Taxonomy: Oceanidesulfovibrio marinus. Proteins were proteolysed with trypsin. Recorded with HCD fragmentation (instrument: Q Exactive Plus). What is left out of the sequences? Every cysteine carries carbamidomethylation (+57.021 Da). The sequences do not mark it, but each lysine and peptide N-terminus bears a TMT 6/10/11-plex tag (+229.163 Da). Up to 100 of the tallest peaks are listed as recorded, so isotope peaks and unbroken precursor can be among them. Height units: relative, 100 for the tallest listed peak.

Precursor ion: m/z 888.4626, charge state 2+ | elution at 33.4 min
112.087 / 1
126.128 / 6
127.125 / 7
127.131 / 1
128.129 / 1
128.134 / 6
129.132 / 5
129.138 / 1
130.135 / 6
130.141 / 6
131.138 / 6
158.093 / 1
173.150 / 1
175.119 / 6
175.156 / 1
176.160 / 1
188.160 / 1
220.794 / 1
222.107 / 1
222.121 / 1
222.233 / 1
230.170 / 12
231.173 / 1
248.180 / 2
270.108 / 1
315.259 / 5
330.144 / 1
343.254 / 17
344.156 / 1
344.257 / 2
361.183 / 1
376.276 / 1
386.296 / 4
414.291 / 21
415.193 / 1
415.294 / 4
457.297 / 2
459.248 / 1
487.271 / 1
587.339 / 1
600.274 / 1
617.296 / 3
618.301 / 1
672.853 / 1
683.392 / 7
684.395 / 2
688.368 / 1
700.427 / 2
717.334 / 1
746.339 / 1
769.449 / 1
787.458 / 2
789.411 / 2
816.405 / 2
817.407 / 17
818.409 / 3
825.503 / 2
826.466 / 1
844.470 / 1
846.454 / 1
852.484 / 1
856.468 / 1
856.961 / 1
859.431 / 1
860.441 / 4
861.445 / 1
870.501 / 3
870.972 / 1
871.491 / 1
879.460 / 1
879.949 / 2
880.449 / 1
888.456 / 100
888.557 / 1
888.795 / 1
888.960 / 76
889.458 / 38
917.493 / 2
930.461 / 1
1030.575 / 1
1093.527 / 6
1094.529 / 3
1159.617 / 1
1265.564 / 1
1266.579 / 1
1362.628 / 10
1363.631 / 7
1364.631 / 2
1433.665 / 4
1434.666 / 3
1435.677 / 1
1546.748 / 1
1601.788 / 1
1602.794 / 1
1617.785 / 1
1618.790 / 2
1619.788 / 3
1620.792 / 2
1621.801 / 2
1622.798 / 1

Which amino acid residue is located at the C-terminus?
That is arginine (R).

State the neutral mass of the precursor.
First m/z − 1.00728, then × 2: 1774.911 Da.

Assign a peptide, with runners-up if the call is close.
LAPGDYALENAAGER (confidence 99%)

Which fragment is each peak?
112.09 R-NH3 immonium | 126.13 reporter ion | 127.13 reporter ion | 127.13 reporter ion | 128.13 reporter ion | 128.13 reporter ion | 129.13 reporter ion | 129.14 reporter ion | 130.14 reporter ion | 130.14 reporter ion | 131.14 reporter ion | 158.09 y1-NH3 | 175.12 y1 | 230.17 cleaved tag | 231.17 cleaved tag isotope | 270.11 internal PGD | 315.26 a1 | 343.25 b1 | 344.16 y3-NH3 | 344.26 b1 isotope | 361.18 y3 | 386.30 a2 | 414.29 b2 | 415.19 y4-NH3 | 415.29 b2 isotope | 600.27 y6-NH3 | 617.30 y6 | 618.30 y6 isotope | 683.39 b5 | 684.40 b5 isotope | 717.33 y14 2+ | 746.34 y7 | 846.45 b6 | 859.43 y8 | 879.46 precursor-H2O 2+ | 879.95 precursor-NH3 2+ | 880.45 precursor-NH3 2+ isotope | 888.46 precursor 2+ | 888.96 precursor 2+ isotope | 889.46 precursor 2+ 2nd isotope | 917.49 b7 | 930.46 y9 | 1030.58 b8 | 1093.53 y10 | 1094.53 y10 isotope | 1159.62 b9 | 1265.56 y12 | 1362.63 y13 | 1363.63 y13 isotope | 1364.63 y13 2nd isotope | 1433.67 y14 | 1434.67 y14 isotope | 1435.68 y14 2nd isotope | 1601.79 b14 | 1602.79 b14 isotope

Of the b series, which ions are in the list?
b1, b2, b5, b6, b7, b8, b9 and b14.

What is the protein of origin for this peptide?
U32 family peptidase (E8L03_17250, A0ABX6NNW9), residues 376 to 390 (not unique: other genes encoding it, 1).

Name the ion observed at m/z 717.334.
At m/z 717.334: y14 2+, corresponding to the last 14 residues (APGDYALENAAGER), charge 2+.